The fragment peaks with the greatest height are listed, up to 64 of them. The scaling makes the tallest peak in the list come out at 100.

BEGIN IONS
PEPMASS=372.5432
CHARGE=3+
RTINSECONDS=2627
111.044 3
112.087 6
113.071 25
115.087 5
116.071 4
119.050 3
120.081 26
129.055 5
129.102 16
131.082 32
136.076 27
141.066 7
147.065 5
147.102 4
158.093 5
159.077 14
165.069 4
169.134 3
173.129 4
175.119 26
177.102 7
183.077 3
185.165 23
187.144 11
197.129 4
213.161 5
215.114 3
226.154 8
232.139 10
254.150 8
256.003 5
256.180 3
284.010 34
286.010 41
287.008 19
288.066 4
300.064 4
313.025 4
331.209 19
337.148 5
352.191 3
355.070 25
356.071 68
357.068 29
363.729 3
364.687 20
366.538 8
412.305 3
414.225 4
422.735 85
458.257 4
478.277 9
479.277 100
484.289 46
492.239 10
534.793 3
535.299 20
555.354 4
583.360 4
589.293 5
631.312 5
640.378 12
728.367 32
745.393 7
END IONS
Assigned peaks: immonium R-NH3 at 112.087, a2 at 131.082, b2-H2O at 141.066, y1-NH3 at 158.093, b2 at 159.077, y1 at 175.119, b3-H2O at 254.150, y5-NH3(2+) at 364.687, precursor-H2O(3+) at 366.538, y6-NH3(2+) at 414.225, y6(2+) at 422.735, y7(2+) at 479.277, y3 at 492.239, y4-NH3 at 631.312, y5-NH3 at 728.367, y5 at 745.393
Top candidate: GTIVPRWMR
ID confidence: 99%
Theoretical neutral mass: 1114.6070 Da | Precursor mass error: +0.7 ppm | Matched intensity: 39% | Bonds covered: 5 of 8 | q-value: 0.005
Probably mixed in: RVLDVGFVGR (3+), giving y2 at 232.139, b2 at 256.180, y3 at 331.209, y4 at 478.277, b4 at 484.289, y5 at 535.299, b5 at 583.360, b6 at 640.378

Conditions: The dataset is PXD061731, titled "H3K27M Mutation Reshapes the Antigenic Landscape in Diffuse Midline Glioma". Species of origin: Homo sapiens. Protease: none. Peptides were fragmented with HCD and the spectra were recorded on Orbitrap Exploris 480.